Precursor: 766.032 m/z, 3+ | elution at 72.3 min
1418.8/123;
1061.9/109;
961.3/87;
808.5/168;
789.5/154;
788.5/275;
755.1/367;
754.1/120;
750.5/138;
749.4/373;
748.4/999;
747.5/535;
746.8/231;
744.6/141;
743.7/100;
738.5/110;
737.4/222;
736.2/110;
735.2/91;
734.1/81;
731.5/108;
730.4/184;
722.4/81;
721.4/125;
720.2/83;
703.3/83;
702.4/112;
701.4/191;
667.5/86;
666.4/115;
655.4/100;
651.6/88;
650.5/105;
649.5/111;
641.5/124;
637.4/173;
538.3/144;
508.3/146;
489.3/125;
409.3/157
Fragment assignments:
y3: 409.3
y4: 538.3
y5: 666.4
y6: 737.4
y7: 808.5
y12(2+): 755.1
b8: 788.5
b19(2+) or y19-18(2+): 1061.9
y6 iso1: 738.5
b8 iso1: 789.5
Putative IDs:
#1 RATTVTGTPC[Propionamide]QDWAAQEPHR [35%]

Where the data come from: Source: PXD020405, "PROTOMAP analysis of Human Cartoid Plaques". Sample: Homo sapiens. Sample conditions: material: carotid atherosclerotic plaque tissue; clinical group: carotid atherosclerosis; method: SDS-PAGE in-gel tryptic digest, label-free LC-MS/MS; fraction: gel band 5. The peptides come from proteins digested with trypsin. MS2 fragmentation method: CID. Fragment m/z values are accurate only to about 0.5.